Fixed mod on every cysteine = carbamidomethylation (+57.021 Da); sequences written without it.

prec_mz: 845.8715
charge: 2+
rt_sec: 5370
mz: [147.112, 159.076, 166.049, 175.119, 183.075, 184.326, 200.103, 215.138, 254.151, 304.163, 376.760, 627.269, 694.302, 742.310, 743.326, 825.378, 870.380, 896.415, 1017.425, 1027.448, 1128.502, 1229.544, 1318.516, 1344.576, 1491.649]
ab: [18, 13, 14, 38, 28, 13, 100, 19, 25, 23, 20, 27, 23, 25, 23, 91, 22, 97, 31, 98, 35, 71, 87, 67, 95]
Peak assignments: 175.119 (y(1) +R), 304.163 (y(2) +E), 825.378 (y(6)), 896.415 (y(7) +A), 1027.448 (y(8) +M), 1128.502 (y(9) +T), 1229.544 (y(10) +T), 1344.576 (y(11) +D), 1491.649 (y(12) +F), 200.103 (b(2) +AQ), 183.075 (b(2)-17)
Putative peptide: AQFDTTMATQYEER
How sure: 99%
PTMs: none; Molecular formula: C71H107N19O27S; Theoretical neutral mass: 1689.7305 Da; Mass error: -1.2 ppm; Backbone bonds with an ion: 9 of 13; Protein: VWFA domain-containing protein (B9G79_05385, A0A1Z3N6E4); Residues: 304-317; Species: Bdellovibrio bacteriovorus; Measured neutral mass: 1689.728 Da; Order not shown by the fragments: A1-Q2, T9-E12

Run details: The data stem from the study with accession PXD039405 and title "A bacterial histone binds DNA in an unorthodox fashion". The sample: organism: Bdellovibrio bacteriovorus; material: cells; extract: whole cell extract; method: Q Exactive, HCD, 120 min gradient. Proteolysis: trypsin. For these spectra the fragmentation method was HCD.